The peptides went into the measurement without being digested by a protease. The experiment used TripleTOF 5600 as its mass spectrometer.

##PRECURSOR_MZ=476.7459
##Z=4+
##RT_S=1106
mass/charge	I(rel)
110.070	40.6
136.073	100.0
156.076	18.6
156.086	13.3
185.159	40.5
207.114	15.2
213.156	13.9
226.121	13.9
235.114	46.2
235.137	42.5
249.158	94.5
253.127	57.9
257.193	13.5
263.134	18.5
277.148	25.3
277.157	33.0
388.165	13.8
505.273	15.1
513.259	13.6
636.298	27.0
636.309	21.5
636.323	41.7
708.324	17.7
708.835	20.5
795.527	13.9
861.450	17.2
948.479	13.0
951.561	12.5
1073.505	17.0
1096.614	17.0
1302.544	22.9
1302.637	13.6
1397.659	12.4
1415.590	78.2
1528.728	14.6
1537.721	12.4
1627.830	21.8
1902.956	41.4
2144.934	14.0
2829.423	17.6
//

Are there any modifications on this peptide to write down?
No modifications to list.

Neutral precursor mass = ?
It is 1902.954 Da, since (m/z − 1.00728) × 4 gives that value.

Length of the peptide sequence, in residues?
Peptide length = 16 residues.

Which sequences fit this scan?
LYVILCNHSPQVFHPH
How sure: 99%
Could also be: n/a

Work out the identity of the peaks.
  136.073 immonium Y
  249.158 a2
  253.127 y2
  235.114 y2-H2O
  636.323 y5
  110.070 immonium H
  277.157 b2
  1302.544 y11
  1627.830 y14
  708.835 y12++ isotope
  156.076 y1
  263.134 YV internal
  708.324 y12++
  861.450 y7
  1528.728 y13
  226.121 PQ internal
  213.156 VI internal
  513.259 b9-H2O++
  948.479 y8
  1397.659 y12-H2O